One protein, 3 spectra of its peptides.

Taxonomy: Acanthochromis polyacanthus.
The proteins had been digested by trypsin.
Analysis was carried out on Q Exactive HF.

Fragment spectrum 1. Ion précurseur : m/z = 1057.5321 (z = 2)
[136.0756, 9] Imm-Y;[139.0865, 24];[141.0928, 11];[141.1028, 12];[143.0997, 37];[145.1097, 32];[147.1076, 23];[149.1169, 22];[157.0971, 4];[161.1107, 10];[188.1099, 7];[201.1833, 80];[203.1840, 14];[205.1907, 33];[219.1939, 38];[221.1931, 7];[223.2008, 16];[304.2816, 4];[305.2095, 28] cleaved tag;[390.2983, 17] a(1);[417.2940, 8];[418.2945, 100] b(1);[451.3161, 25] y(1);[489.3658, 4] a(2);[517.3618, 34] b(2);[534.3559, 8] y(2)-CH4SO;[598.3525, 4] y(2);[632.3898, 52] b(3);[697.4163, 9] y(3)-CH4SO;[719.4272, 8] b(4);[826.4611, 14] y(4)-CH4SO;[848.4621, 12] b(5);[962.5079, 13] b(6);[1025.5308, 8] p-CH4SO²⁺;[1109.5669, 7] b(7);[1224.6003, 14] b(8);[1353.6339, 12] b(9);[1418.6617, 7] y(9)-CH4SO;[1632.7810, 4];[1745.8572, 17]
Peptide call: (itraq8)-LVDSENFDEYM(ox)K(itraq8) - almost certain, 99%

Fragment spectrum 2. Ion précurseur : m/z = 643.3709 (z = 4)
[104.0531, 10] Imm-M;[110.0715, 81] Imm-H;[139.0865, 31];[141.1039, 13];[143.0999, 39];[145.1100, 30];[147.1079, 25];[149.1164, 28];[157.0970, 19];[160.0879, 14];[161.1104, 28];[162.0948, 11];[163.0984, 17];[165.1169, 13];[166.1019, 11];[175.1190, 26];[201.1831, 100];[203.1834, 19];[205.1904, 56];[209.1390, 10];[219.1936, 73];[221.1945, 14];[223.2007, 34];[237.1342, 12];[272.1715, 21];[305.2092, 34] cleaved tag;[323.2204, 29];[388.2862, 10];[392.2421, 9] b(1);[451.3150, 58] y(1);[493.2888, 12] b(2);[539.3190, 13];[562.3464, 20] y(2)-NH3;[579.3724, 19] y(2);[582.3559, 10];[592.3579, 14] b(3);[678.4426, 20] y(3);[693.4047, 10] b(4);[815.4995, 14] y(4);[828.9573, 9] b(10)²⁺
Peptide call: (itraq8)-STVTMDGDK(itraq8)LVHVQK(itraq8) - almost certain, 99%

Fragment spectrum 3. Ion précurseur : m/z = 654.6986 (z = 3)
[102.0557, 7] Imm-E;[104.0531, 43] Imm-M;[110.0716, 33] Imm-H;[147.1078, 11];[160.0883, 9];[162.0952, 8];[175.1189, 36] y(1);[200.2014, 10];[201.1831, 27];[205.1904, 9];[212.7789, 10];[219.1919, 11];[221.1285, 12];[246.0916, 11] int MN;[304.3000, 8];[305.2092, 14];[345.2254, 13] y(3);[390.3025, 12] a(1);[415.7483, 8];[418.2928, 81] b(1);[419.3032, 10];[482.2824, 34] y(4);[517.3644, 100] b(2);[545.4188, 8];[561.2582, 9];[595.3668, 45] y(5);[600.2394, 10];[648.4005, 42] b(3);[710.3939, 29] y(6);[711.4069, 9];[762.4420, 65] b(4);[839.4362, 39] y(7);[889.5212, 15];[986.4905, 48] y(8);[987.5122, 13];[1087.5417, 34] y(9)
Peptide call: (itraq8)-LVMNLTFEDIHAVR - almost certain, 99%

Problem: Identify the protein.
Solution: Cellular retinoic acid-binding protein 1 (A0A3Q1GP87).

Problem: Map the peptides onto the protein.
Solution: LVDSENFDEYMK (11-22), STVTMDGDKLVHVQK (83-97), LVMNLTFEDIHAVR (114-127).

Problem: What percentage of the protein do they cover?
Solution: The peptides include 41 of the 132 residues of the protein (31%).